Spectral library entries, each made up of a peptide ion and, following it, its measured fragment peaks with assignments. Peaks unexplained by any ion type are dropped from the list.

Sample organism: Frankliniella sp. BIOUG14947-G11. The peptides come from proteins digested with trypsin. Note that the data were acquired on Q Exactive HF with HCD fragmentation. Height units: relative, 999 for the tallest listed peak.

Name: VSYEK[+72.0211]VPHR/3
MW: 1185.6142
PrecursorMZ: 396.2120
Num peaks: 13
136.08 512 Y immonium
158.09 91 y1-NH3
159.11 284 a2
169.10 107 b2-H2O
175.12 363 y1
187.11 145 b2
312.18 99 y2
409.23 999 y3
493.23 142 internal-YEK[+72.0211]
500.76 131 y7++
508.30 305 y4
708.41 362 y5
837.45 427 y6
Est. probability: 0.90